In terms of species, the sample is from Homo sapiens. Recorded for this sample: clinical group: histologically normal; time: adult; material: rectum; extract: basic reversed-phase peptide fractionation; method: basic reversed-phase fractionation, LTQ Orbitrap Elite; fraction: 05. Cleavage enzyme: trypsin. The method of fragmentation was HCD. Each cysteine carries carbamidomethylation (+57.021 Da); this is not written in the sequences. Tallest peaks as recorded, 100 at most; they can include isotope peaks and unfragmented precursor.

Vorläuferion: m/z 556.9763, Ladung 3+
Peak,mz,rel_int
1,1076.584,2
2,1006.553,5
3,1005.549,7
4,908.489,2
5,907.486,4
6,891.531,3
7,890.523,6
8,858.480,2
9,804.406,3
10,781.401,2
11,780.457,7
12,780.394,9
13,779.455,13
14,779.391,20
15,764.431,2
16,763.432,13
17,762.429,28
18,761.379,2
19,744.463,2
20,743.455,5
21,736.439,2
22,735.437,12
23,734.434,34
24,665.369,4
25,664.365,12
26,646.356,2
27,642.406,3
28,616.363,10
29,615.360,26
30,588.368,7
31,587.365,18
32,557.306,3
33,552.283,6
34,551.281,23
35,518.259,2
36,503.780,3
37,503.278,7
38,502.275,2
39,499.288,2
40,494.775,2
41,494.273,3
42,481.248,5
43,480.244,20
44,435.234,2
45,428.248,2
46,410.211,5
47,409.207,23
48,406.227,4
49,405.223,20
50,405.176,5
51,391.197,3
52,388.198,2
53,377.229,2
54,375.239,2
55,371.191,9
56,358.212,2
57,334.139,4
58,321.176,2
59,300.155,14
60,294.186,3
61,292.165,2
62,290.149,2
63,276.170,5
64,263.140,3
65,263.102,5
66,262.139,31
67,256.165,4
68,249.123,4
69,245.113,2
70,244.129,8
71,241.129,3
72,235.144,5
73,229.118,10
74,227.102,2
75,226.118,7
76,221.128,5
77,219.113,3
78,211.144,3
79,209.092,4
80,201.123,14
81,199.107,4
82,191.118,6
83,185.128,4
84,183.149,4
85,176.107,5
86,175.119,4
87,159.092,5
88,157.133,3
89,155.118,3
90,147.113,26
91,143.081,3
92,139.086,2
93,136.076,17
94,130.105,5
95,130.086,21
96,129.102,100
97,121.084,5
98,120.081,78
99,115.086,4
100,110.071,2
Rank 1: FTRPLFKDLAAFDK (confidence 99%)
Theoretical neutral mass: 1667.9035 Da
Share of listed intensity explained: 87%
Cleavages seen: 12 of 13
Species: Homo sapiens
Neutral mass: 1667.907 Da
Residues whose order the peaks leave open: F1-T2
What each peak is:
m/z 147.113: y1 +K
m/z 262.139: y2 +D
m/z 409.207: y3 +F
m/z 480.244: y4 +A
m/z 551.281: y5 +A
m/z 664.365: y6 +L
m/z 779.391: y7 +D
m/z 907.486: y8 +K
m/z 249.123: b2 +FT
m/z 405.223: b3 +R
m/z 502.275: b4 +P
m/z 615.360: b5 +L
m/z 762.429: b6 +F
m/z 890.523: b7 +K
m/z 1005.549: b8 +D
m/z 503.278: b8^2+
m/z 129.102: y1-H2O
m/z 130.086: y1-NH3
m/z 244.129: y2-H2O
m/z 245.113: y2-NH3
m/z 391.197: y3-H2O
m/z 646.356: y6-H2O
m/z 761.379: y7-H2O
m/z 388.198: b3-NH3
m/z 494.273: b8-H2O^2+
m/z 221.128: a2
m/z 377.229: a3
m/z 587.365: a5
m/z 734.434: a6
m/z 115.086: internal-AA-CO
m/z 143.081: internal-AA
m/z 157.133: internal-LA-CO
m/z 183.149: internal-PL-CO
m/z 185.128: internal-LA
m/z 191.118: internal-AF-CO
m/z 201.123: internal-DL-CO
m/z 211.144: internal-PL
m/z 219.113: internal-AF
m/z 229.118: internal-DL
m/z 256.165: internal-LAA
m/z 263.102: internal-FD
m/z 276.170: internal-FK
m/z 290.149: internal-AAF
m/z 300.155: internal-DLA
m/z 334.139: internal-AFD
m/z 358.212: internal-PLF
m/z 371.191: internal-DLAA
m/z 405.176: internal-AAFD
m/z 428.248: internal-KDLA
m/z 120.081: immonium F
m/z 121.084: immonium F 13C
m/z 130.105: y1-H2O 13C
m/z 263.140: y2 13C
m/z 406.227: b3 13C
m/z 410.211: y3 13C
m/z 481.248: y4 13C
m/z 494.775: b8-H2O^2+ 13C
m/z 503.780: b8^2+ 13C
m/z 552.283: y5 13C
m/z 588.368: a5 13C
m/z 616.363: b5 13C
m/z 665.369: y6 13C
m/z 735.437: a6 13C
m/z 736.439: a6 13C2
m/z 763.432: b6 13C
m/z 764.431: b6 13C2
m/z 780.394: y7 13C
m/z 781.401: y7 13C2
m/z 891.531: b7 13C
m/z 908.489: y8 13C
m/z 1006.553: b8 13C